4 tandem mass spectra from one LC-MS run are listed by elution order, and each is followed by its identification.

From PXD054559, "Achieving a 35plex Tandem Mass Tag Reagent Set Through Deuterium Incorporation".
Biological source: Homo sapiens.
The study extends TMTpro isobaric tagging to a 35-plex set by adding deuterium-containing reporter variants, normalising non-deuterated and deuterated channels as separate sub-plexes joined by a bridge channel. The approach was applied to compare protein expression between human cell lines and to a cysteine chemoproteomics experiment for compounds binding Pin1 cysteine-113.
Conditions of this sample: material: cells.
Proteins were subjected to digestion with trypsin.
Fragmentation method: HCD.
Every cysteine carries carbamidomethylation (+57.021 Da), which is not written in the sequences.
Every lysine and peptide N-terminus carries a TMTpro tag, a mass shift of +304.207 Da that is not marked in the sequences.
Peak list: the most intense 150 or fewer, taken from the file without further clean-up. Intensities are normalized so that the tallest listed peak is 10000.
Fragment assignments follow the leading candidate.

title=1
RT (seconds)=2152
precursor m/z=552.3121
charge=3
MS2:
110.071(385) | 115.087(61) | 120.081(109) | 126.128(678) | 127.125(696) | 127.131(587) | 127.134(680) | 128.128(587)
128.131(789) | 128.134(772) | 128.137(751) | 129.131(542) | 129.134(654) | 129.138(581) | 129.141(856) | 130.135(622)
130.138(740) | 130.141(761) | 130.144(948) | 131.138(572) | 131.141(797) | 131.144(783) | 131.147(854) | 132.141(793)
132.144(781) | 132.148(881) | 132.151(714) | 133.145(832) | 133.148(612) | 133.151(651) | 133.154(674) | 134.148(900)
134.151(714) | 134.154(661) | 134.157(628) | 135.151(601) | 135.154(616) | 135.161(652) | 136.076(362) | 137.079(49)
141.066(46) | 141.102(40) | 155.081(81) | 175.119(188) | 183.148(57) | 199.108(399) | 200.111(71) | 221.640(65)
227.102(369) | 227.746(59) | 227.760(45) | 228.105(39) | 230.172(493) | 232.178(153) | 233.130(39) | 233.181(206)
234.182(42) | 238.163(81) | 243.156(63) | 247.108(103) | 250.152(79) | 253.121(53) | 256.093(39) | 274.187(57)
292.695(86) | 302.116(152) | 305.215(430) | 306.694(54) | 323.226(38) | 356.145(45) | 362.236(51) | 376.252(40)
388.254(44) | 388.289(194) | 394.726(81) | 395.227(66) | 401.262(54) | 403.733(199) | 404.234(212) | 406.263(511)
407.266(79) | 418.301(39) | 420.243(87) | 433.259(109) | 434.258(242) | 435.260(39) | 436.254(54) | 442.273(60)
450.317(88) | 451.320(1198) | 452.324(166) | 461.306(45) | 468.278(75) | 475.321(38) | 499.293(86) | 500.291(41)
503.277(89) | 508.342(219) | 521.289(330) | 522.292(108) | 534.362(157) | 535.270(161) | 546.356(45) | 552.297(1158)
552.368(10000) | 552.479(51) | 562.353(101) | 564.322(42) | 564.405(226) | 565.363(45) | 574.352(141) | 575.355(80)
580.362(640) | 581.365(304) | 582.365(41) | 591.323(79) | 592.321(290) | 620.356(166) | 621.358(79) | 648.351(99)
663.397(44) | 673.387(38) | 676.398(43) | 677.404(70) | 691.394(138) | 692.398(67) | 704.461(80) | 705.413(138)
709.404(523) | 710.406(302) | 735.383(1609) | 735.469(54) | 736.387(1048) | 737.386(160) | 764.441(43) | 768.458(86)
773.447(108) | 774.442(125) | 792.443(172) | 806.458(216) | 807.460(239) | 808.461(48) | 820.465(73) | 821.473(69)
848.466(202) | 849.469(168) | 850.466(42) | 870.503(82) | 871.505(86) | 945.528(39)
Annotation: y1 +K at 451.32, y2 +E at 580.36, y3 +E at 709.40, y4 +P at 806.46, y4^2 at 403.73, b1 +E at 434.26, b2 +S at 521.29, b3 +V at 620.36, b4 +D at 735.38, b5 +L at 848.47, b6 +P at 945.53, y2-H2O at 562.35, y3-H2O at 691.39, y4-H2O^2 at 394.73, b2-H2O at 503.28, a1 at 406.26, int PE-CO at 199.11, int PE at 227.10, int PEE at 356.15, intact tag at 305.22, reporter at 126.13, reporter at 127.13, reporter at 127.13, reporter at 127.13, reporter at 128.13, reporter at 128.13, reporter at 128.13, reporter at 128.14, reporter at 129.13, reporter at 129.13, reporter at 129.14, reporter at 129.14, reporter at 130.14, reporter at 130.14, reporter at 130.14, reporter at 130.14, reporter at 131.14, reporter at 131.14, reporter at 131.14, reporter at 131.15, reporter at 132.14, reporter at 132.14, reporter at 132.15, reporter at 132.15, reporter at 133.15, reporter at 133.15, reporter at 133.15, reporter at 133.15, reporter at 134.15, reporter at 134.15, reporter at 134.15, reporter at 134.16, reporter at 135.15, reporter at 135.15, reporter at 135.16, int PE-CO 13C at 200.11, int PE 13C at 228.11, y4-H2O^2 13C at 395.23, y4^2 13C at 404.23, a1 13C at 407.27, b1 13C at 435.26, y1 13C at 452.32, b2 13C at 522.29, y2 13C at 581.37, y2 13C2 at 582.37, b3 13C at 621.36, y3-H2O 13C at 692.40, y3 13C at 710.41, b4 13C at 736.39, b4 13C2 at 737.39, y4 13C at 807.46, y4 13C2 at 808.46, b5 13C at 849.47, b5 13C2 at 850.47
Suggested sequence: ESVDLPEEK picked at isotope +1 - 0.99

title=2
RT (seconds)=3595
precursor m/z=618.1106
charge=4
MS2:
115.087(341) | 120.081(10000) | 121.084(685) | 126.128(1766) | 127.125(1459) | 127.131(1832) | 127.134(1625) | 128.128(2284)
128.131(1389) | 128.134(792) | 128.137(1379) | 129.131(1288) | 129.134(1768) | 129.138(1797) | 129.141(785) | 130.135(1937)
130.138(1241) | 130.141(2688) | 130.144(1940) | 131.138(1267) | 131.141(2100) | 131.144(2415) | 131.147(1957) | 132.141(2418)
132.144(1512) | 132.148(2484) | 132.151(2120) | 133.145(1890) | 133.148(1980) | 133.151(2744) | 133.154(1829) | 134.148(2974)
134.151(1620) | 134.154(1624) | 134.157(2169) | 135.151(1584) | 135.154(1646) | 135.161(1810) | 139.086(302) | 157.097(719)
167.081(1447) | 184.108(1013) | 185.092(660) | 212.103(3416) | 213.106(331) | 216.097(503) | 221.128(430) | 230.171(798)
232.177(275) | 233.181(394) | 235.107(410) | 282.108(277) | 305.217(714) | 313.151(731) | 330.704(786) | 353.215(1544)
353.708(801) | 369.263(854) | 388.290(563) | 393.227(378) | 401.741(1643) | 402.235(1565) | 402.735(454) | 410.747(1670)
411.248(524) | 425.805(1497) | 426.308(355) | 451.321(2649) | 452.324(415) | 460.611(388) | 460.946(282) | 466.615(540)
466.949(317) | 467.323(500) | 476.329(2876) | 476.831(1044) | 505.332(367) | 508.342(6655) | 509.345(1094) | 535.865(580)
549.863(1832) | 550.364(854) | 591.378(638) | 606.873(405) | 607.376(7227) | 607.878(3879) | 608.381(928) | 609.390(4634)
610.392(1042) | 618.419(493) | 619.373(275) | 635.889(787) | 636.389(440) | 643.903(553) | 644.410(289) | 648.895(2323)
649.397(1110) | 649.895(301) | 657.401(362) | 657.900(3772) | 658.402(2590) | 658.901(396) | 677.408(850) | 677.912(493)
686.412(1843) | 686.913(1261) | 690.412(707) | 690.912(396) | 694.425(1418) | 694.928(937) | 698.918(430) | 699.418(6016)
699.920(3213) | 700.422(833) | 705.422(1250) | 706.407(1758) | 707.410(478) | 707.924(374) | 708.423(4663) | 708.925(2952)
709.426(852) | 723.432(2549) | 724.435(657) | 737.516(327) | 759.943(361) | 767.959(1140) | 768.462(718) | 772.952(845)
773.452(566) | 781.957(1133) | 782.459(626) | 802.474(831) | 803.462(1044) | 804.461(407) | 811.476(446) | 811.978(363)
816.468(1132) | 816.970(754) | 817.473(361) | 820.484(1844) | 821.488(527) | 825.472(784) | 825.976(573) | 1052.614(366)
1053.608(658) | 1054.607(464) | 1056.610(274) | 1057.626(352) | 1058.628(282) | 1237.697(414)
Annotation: y1 +K at 451.32, y2 +G at 508.34, y3 +T at 609.39, y4 +N at 723.43, y5 +P at 820.48, y5^2 at 410.75, b1 +K at 737.52, b1^2 at 369.26, b2^2 +L at 425.81, b3^2 +T at 476.33, b4^2 +F at 549.86, b5^2 +D at 607.38, b6^2 +T at 657.90, b7^2 +T at 708.42, b8^2 +F at 781.96, b9^2 +S at 825.47, y3-H2O at 591.38, y4-H2O at 705.42, y4-NH3 at 706.41, y4-H2O^2 at 353.22, y4-NH3^2 at 353.71, y5-H2O at 802.47, y5-NH3 at 803.46, y5-H2O^2 at 401.74, y5-NH3^2 at 402.24, b3-H2O^2 at 467.32, b6-H2O^2 at 648.90, b7-H2O^2 at 699.42, b8-H2O^2 at 772.95, b9-H2O^2 at 816.47, int SP-CO at 157.10, int SP-H2O at 167.08, int PN-CO at 184.11, int SP at 185.09, int PN at 212.10, int NT at 216.10, int FS at 235.11, int PNT at 313.15, F immonium at 120.08, intact tag at 305.22, reporter at 126.13, reporter at 127.13, reporter at 127.13, reporter at 127.13, reporter at 128.13, reporter at 128.13, reporter at 128.13, reporter at 128.14, reporter at 129.13, reporter at 129.13, reporter at 129.14, reporter at 129.14, reporter at 130.14, reporter at 130.14, reporter at 130.14, reporter at 130.14, reporter at 131.14, reporter at 131.14, reporter at 131.14, reporter at 131.15, reporter at 132.14, reporter at 132.14, reporter at 132.15, reporter at 132.15, reporter at 133.15, reporter at 133.15, reporter at 133.15, reporter at 133.15, reporter at 134.15, reporter at 134.15, reporter at 134.15, reporter at 134.16, reporter at 135.15, reporter at 135.15, reporter at 135.16, F immonium 13C at 121.08, int PN 13C at 213.11, y5-NH3^2 13C at 402.74, y5^2 13C at 411.25, b2^2 13C at 426.31, y1 13C at 452.32, b3^2 13C at 476.83, y2 13C at 509.35, b4^2 13C at 550.36, b5^2 13C at 607.88, b5^2 13C2 at 608.38, y3 13C at 610.39, b6-H2O^2 13C at 649.40, b6-H2O^2 13C2 at 649.90, b6^2 13C at 658.40, b6^2 13C2 at 658.90, b7-H2O^2 13C at 699.92, b7-H2O^2 13C2 at 700.42, y4-NH3 13C at 707.41, b7^2 13C at 708.93, b7^2 13C2 at 709.43, y4 13C at 724.44, b8-H2O^2 13C at 773.45, b8^2 13C at 782.46, y5-NH3 13C at 804.46, b9-H2O^2 13C at 816.97, b9-H2O^2 13C2 at 817.47, y5 13C at 821.49, b9^2 13C at 825.98
Suggested sequence: KLTFDTTFSPNTGK - 0.99

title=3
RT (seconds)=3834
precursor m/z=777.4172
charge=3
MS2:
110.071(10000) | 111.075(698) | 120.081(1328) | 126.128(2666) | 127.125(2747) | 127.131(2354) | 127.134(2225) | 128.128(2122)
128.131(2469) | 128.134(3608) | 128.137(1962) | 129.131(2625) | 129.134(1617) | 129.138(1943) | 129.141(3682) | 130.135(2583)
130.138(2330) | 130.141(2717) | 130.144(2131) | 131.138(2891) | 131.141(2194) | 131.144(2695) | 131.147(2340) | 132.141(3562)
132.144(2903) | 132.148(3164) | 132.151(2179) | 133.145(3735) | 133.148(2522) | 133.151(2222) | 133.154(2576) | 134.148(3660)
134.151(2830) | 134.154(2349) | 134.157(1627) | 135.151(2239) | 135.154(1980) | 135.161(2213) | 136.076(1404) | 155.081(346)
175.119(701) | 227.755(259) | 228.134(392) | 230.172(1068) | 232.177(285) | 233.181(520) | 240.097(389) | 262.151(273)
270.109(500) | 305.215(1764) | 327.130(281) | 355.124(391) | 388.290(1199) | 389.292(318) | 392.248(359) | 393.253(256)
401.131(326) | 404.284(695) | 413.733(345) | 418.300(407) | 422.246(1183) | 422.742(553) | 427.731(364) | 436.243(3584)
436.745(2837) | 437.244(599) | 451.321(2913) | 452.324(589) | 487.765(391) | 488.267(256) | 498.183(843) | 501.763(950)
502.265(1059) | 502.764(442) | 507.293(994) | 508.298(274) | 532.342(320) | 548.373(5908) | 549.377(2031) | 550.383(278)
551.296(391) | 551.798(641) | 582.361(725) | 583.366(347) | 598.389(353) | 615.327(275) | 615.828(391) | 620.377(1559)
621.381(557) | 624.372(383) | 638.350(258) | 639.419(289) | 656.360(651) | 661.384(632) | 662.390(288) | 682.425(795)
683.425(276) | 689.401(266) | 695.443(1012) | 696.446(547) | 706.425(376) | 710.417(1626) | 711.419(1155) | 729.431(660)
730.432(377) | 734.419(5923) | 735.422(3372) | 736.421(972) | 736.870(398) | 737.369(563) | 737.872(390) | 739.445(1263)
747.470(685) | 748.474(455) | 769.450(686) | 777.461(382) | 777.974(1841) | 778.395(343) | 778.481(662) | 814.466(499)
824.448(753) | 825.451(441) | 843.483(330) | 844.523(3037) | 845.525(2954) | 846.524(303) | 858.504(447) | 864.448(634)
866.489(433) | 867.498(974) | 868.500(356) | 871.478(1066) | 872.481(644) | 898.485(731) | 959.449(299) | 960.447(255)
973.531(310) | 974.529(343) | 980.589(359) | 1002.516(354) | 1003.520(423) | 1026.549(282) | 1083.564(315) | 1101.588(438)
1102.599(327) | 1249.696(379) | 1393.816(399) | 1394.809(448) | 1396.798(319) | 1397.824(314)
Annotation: y1 +K at 451.32, y2 +P at 548.37, y3 +F at 695.44, y4 +Y at 858.50, y5 +D at 973.53, b2 +MA at 507.29, b3 +L at 620.38, b4 +N at 734.42, b5 +H at 871.48, b5^2 at 436.24, b6 +M at 1002.52, b6^2 at 501.76, b7 +V at 1101.59, b7^2 at 551.30, b8^2 +Q at 615.33, b10^2 +QD at 736.87, b5-NH3^2 at 427.73, a4 at 706.43, a5 at 843.48, a6 at 974.53, int LN at 228.13, H immonium at 110.07, F immonium at 120.08, Y immonium at 136.08, intact tag at 305.22, reporter at 126.13, reporter at 127.13, reporter at 127.13, reporter at 127.13, reporter at 128.13, reporter at 128.13, reporter at 128.13, reporter at 128.14, reporter at 129.13, reporter at 129.13, reporter at 129.14, reporter at 129.14, reporter at 130.14, reporter at 130.14, reporter at 130.14, reporter at 130.14, reporter at 131.14, reporter at 131.14, reporter at 131.14, reporter at 131.15, reporter at 132.14, reporter at 132.14, reporter at 132.15, reporter at 132.15, reporter at 133.15, reporter at 133.15, reporter at 133.15, reporter at 133.15, reporter at 134.15, reporter at 134.15, reporter at 134.15, reporter at 134.16, reporter at 135.15, reporter at 135.15, reporter at 135.16, H immonium 13C at 111.08, b5^2 13C at 436.75, b5^2 13C2 at 437.24, y1 13C at 452.32, b6^2 13C at 502.27, b6^2 13C2 at 502.76, b2 13C at 508.30, y2 13C at 549.38, y2 13C2 at 550.38, b8^2 13C at 615.83, b3 13C at 621.38, y3 13C at 696.45, b4 13C at 735.42, b4 13C2 at 736.42, b10^2 13C at 737.37, b10^2 13C2 at 737.87, b5 13C at 872.48, b6 13C at 1003.52, b7 13C at 1102.60
Suggested sequence: MALNHMVQQDYFPK - 0.99

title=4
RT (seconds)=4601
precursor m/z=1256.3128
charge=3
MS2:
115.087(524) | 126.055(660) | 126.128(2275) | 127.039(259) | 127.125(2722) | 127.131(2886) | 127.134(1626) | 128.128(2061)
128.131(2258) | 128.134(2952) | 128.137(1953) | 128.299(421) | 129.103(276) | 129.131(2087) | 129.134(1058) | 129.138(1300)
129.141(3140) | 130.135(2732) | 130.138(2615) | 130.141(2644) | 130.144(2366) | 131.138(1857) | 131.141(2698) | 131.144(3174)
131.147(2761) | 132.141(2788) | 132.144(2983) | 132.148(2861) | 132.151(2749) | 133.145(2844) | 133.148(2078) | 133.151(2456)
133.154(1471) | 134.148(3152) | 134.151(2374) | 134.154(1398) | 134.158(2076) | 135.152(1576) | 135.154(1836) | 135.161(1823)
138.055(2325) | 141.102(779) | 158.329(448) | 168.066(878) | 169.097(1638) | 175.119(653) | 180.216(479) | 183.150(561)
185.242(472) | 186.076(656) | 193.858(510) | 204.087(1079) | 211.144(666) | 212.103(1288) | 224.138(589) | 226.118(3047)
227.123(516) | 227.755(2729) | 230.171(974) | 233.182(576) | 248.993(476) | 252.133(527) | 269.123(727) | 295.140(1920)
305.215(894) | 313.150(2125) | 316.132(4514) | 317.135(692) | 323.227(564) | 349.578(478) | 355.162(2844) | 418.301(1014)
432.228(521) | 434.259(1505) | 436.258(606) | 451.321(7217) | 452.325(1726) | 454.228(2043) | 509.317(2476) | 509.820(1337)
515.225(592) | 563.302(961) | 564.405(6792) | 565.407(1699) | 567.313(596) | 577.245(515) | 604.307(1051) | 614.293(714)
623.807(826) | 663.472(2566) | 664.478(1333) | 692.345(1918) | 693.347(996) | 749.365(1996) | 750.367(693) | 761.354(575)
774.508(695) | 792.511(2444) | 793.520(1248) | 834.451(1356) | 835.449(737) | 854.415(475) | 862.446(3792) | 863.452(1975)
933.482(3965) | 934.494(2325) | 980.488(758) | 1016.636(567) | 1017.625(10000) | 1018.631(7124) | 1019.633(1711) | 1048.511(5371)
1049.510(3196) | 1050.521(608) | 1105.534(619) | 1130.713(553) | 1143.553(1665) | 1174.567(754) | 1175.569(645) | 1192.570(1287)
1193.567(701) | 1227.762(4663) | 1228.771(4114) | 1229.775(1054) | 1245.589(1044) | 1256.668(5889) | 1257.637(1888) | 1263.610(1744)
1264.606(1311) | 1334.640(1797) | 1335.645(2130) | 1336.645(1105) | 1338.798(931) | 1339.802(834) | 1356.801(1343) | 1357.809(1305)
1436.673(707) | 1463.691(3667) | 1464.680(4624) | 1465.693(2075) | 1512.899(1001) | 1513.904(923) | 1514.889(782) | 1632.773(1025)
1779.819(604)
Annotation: y1 +K at 451.32, y2 +L at 564.41, y3 +V at 663.47, y4 +E at 792.51, y6 +PQ at 1017.63, y6^2 at 509.32, y7 +L at 1130.71, y8 +P at 1227.76, y9 +E at 1356.80, y11 +GV at 1512.90, b1 +E at 434.26, b2 +E at 563.30, b3 +E at 692.35, b4 +G at 749.37, b5 +L at 862.45, b6 +A at 933.48, b7 +N(deam) at 1048.51, b8 +G at 1105.53, b9 +S at 1192.57, b10 +A at 1263.61, b11 +A at 1334.64, b12 +E at 1463.69, y4-H2O at 774.51, y9-H2O at 1338.80, b9-H2O at 1174.57, b10-H2O at 1245.59, a5 at 834.45, int PA-CO at 141.10, int PA at 169.10, int PL-CO at 183.15, int PL at 211.14, int PN at 212.10, int PQ at 226.12, int PNT-H2O at 295.14, int PNT at 313.15, int PAM(ox) at 316.13, int PQE at 355.16, int PLPQ at 436.26, int PQEV at 454.23, int PQEVL at 567.31, intact tag at 305.22, reporter at 126.13, reporter at 127.13, reporter at 127.13, reporter at 127.13, reporter at 128.13, reporter at 128.13, reporter at 128.13, reporter at 128.14, reporter at 129.13, reporter at 129.13, reporter at 129.14, reporter at 129.14, reporter at 130.14, reporter at 130.14, reporter at 130.14, reporter at 130.14, reporter at 131.14, reporter at 131.14, reporter at 131.14, reporter at 131.15, reporter at 132.14, reporter at 132.14, reporter at 132.15, reporter at 132.15, reporter at 133.15, reporter at 133.15, reporter at 133.15, reporter at 133.15, reporter at 134.15, reporter at 134.15, reporter at 134.15, reporter at 134.16, reporter at 135.15, reporter at 135.15, reporter at 135.16, int PQ 13C at 227.12, int PAM(ox) 13C at 317.14, y1 13C at 452.33, y6^2 13C at 509.82, y2 13C at 565.41, y3 13C at 664.48, b3 13C at 693.35, b4 13C at 750.37, y4 13C at 793.52, a5 13C at 835.45, b5 13C at 863.45, y6 13C at 1018.63, y6 13C2 at 1019.63, b7 13C at 1049.51, b7 13C2 at 1050.52, b9-H2O 13C at 1175.57, b9 13C at 1193.57, y8 13C at 1228.77, y8 13C2 at 1229.78, b10 13C at 1264.61, b11 13C at 1335.65, b11 13C2 at 1336.65, y9-H2O 13C at 1339.80, y9 13C at 1357.81, y11 13C at 1513.90
Suggested sequence: EEEGLAN(deam)GSAAEPAM(ox)PNTYGVEPLPQEVLK picked at isotope +1 - 0.90